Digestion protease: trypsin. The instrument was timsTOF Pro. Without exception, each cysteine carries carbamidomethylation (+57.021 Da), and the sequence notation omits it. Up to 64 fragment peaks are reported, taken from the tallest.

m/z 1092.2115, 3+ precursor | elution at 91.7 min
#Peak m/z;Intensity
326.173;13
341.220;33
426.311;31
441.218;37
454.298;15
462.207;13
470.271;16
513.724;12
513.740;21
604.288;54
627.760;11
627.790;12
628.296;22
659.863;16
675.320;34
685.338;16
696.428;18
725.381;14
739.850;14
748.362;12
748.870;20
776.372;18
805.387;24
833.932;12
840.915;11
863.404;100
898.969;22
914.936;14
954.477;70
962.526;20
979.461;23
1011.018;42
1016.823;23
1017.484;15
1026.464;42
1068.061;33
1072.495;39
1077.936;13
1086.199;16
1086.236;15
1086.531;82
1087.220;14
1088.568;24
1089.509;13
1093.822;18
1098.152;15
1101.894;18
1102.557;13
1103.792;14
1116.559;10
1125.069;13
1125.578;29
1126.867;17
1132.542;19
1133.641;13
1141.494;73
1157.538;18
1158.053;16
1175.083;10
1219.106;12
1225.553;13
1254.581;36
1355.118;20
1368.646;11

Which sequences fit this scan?
LLNILEEHGIGEEFANQLIDYSTAYEHR [very strong, 99%]

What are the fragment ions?
863.404 -> y7 | 1086.531 -> precursor-NH3+++ | 1141.494 -> y9 | 954.477 -> b17++ | 604.288 -> y4 | 1011.018 -> b18++ | 1026.464 -> y8 | 441.218 -> y3 | 1254.581 -> y10 | 675.320 -> y5 | 341.220 -> b3 | 426.311 -> a4 | 1125.578 -> b20++ iso1 | 805.387 -> y13++ | 1016.823 -> y26+++ | 513.740 -> y8++ | 962.526 -> b8 | 748.870 -> y12++ iso1 | 696.428 -> b6 | 776.372 -> y6 | 1086.199 -> precursor-H2O+++ | 659.863 -> b12++ | 454.298 -> b4 | 739.850 -> y12-NH3++ | 1125.069 -> b20++ | 1225.553 -> y21++ | 748.362 -> y12++ | 627.790 -> y10++ | 840.915 -> y14++ | 1116.559 -> b20-NH3++